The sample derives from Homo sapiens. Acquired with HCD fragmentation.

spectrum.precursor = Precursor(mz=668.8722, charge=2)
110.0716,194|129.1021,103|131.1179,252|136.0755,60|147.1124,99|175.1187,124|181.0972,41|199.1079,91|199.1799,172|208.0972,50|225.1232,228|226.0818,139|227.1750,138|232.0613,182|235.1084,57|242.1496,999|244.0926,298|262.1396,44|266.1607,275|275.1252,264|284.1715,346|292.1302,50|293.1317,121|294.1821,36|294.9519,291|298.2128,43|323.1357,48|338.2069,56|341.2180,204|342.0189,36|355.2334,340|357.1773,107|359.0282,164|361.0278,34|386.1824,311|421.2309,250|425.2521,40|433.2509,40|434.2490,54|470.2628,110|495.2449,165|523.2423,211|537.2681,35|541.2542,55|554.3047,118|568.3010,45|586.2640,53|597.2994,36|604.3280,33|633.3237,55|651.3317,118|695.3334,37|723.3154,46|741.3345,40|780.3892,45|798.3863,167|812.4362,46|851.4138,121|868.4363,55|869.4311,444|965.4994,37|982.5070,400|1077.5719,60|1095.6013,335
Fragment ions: 147.11 is y1 +K | 284.17 is y2 +H | 421.23 is y3 +H | 568.30 is y4 +F | 798.39 is y6 +ET | 869.43 is y7 +A | 982.51 is y8 +L | 1095.60 is y9 +L | 242.15 is b2 +LQ | 355.23 is b3 +L | 129.10 is y1-H2O | 266.16 is y2-H2O | 651.33 is y5-H2O | 780.39 is y6-H2O | 851.41 is y7-H2O | 1077.57 is y9-H2O | 225.12 is b2-NH3 | 338.21 is b3-NH3 | 199.18 is int LL-CO | 227.18 is int LL | 275.13 is int HH | 298.21 is int LLA | 386.18 is int TFH | 523.24 is int TFHH | 110.07 is imm H
Suggested sequence: LQLLAETFHHK [99%]
Cleavages seen: 8 of 10; From protein: tRNA (34-2'-O)-methyltransferase regulator WDR6 (WDR6, Q9NNW5); Protein positions: 900-910; Organism: Homo sapiens